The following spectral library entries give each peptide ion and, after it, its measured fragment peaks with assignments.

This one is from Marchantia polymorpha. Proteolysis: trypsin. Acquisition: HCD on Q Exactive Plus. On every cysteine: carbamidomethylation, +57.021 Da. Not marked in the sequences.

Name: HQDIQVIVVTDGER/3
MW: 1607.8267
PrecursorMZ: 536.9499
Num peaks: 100
101.071 106 imm. Q
101.078 14
110.071 88 imm. H
112.087 15 imm. R-NH3
120.081 52
129.066 65
129.102 74
130.086 23
132.076 14
136.075 46
147.113 56
155.092 22
158.092 28 y1-NH3
167.055 18
171.149 99 internal VV-CO
173.128 19 internal VT-CO
175.119 163 y1
183.112 31 internal VT-H2O
185.071 25
185.164 138 internal VI-CO
187.071 15 internal GE
199.144 58 internal VV
200.139 28
201.122 55 internal VT
207.113 42
213.159 101 internal VI
226.082 16
229.118 15 internal DI
233.624 141
243.108 32
247.621 24 b4²⁺
249.097 24 b2-NH3
266.124 95 b2
274.186 20
289.133 20 y5²⁺
299.061 66
311.650 270 b5²⁺
312.229 14 internal VIV
326.144 26
329.662 21 y6-H2O²⁺
331.173 15
338.670 25 y6²⁺
344.156 41 y3-NH3
350.131 13
357.176 30 internal QDI
361.136 23
361.182 749 y3
363.139 32 b3-H2O
379.196 31 y7-H2O²⁺
381.151 109 b3
416.035 33
417.726 84 b7²⁺
459.185 28 y4-NH3
466.239 36 a4
474.274 15
476.209 197 y4
485.233 15 internal QDIQ
494.235 271 b4
504.109 22
511.263 129
514.283 31
528.293 28
531.794 24
559.245 19 y5-H2O
560.229 38 y5-NH3
570.823 34
577.164 15
577.257 652 y5
577.350 20
584.301 16
588.334 13
593.304 16
594.301 31 a5
605.268 13 b5-NH3
607.315 15
622.293 797 b5
632.297 13
644.367 16
658.312 29 y6-H2O
659.297 22 y6-NH3
676.324 801 y6
691.887 46
693.366 92 a6
703.348 25 b6-H2O
704.335 65 b6-NH3
706.373 14
717.372 13
721.361 999 b6
721.467 13
749.399 35
757.377 39 y7-H2O
775.393 954 y7
806.450 37 a7
817.423 37 b7-NH3
834.289 16
834.443 282 b7
888.477 220 y8
933.511 105 b8
987.540 47 y9
1065.328 16
Posterior probability: 99%

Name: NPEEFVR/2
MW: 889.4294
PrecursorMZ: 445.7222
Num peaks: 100
101.071 34
102.055 30 imm. E
119.082 27
120.081 178 imm. F
125.071 50
129.102 106
130.087 25
136.075 114
143.118 43
147.112 69
149.044 110
153.065 28
157.097 37
157.133 71
158.092 49 y1-NH3
167.055 193
167.081 44
168.065 119
169.134 45
175.119 401 y1
184.107 89 a2
185.091 97
185.128 44
195.076 184 b2-NH3
196.060 47
197.128 48
199.107 125 internal PE-CO
203.121 25
209.093 39 internal PE-H2O
212.103 98 b2
213.087 56
214.087 28
225.043 78
227.102 122 internal PE
230.113 37
230.150 40
232.141 44
237.087 43
241.081 27
244.166 37
248.159 180
249.163 182
250.163 21
257.160 46 y2-NH3
264.098 36
265.081 68
274.187 333 y2
280.644 66
298.177 35
299.178 94
306.108 35
307.092 137
324.119 87 b3-NH3
327.156 39
336.161 76
341.016 83
341.146 37 b3
342.996 48
345.166 72
348.231 24
356.145 47 internal PEE
359.028 999
366.128 77
379.695 123 y6-H2O²⁺
384.688 45
388.648 30
388.700 712 y6²⁺
393.691 127
394.124 46
398.192 24
407.179 28
410.193 21
410.685 26
413.235 33
419.197 28
419.690 110
421.254 261 y3
427.273 54
428.203 80
428.695 545
429.089 30
436.713 46 p-H2O²⁺
460.252 26
513.197 37
532.286 261 y4-H2O
541.191 44
544.348 24
550.297 550 y4
614.332 22
635.321 25
643.320 86
661.328 370 y5-H2O
677.388 24
679.339 539 y5
683.393 20
689.324 121
699.305 42
706.360 46
776.392 108 y6
794.436 43
Posterior probability: 99%

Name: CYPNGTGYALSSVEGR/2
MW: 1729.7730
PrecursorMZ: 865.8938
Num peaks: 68
101.071 47
115.087 42
129.102 132
130.086 39
133.043 75 a1
136.076 97 imm. Y
140.940 29
143.119 39
146.333 30
147.113 81
175.119 96 y1
205.097 70
210.025 43
212.103 152 internal PN
215.139 47
226.118 34
232.141 125 y2
233.093 96
260.197 66
269.126 90 internal PNG
296.105 805 a2
296.135 57
324.102 140 b2
330.168 77
345.638 35
352.163 71
361.182 65 y3
370.172 49 internal PNGT
392.186 44
423.259 176
443.251 158
475.219 47
493.230 51
538.282 77
547.280 72 y5
560.309 57
561.291 45 y11-H2O²⁺
562.268 40
578.323 150
588.302 201
606.315 235
633.302 41
634.316 182 y6
651.369 59
686.339 77
691.408 51
695.345 223 y14-H2O²⁺
695.834 222 y14-NH3²⁺
701.389 56
704.345 999 y14²⁺
704.461 66
719.387 56
747.400 199 y7
785.873 79 y15²⁺
818.430 291 y8
847.491 60
857.394 43 p-NH3²⁺
933.303 40
981.495 88 y9
1038.518 291 y10
1139.575 87 y11
1196.584 194 y12
1197.604 59
1310.617 160 y13
1311.677 42
1321.609 39
1390.663 94 y14-NH3
1407.682 668 y14
Posterior probability: 99%

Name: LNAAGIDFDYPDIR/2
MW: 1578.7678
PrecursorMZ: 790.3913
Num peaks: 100
101.071 23
102.055 29
115.086 24
115.608 44
120.081 68 imm. F
129.102 38
131.117 22
134.509 42
136.075 84 imm. Y
141.101 29
143.117 89 internal GI-CO
147.112 47
157.133 99
158.092 41 y1-NH3
171.112 52 internal GI
173.127 25
175.118 176 y1
183.112 104
185.128 118
186.087 112 internal NA
197.128 23
200.102 68 internal AAG
200.138 69 a2
201.086 40
201.123 52
211.107 109 b2-NH3
212.103 29
228.110 30
228.133 791 b2
242.147 43 internal AGI
254.148 71
256.165 62
257.124 112 internal NAA
258.105 27
267.108 30
268.164 24
270.180 29
271.176 32 a3
281.160 30 b3-H2O
282.144 26 b3-NH3
285.118 61
285.189 89
286.138 37 internal GID
288.168 30
288.202 999 y2
294.181 26
296.197 28
297.119 82
299.170 675 b3
308.159 23
313.186 49 internal AAGI
314.144 131 internal NAAG
325.186 177
329.143 24
342.213 53 a4
353.181 72 b4-NH3
357.176 32 internal AGID
367.233 30
370.206 65 b4
382.207 140
399.233 61 a5
403.229 27 y3
409.215 25 b5-H2O
410.202 208 b5-NH3
421.242 23
427.227 115 b5
428.215 44
438.271 31
483.254 60 y4-NH3
495.292 83
500.281 269 y4
512.314 60 a6
523.286 47 b6-NH3
540.313 41 b6
579.346 23
650.384 30
663.233 34
663.343 606 y5
726.410 38
733.402 55
778.370 210 y6
781.380 42 p-H2O²⁺
892.510 22
922.392 23
925.437 386 y7
1023.444 27 y8-NH3
1040.463 878 y8
1069.450 36
1153.542 193 y9
1154.530 48
1194.615 39
1195.626 42
1210.568 788 y10
1281.606 402 y11
1323.655 32
1352.642 250 y12
1353.624 86
1394.685 34
1466.666 32
1477.647 29
Posterior probability: 99%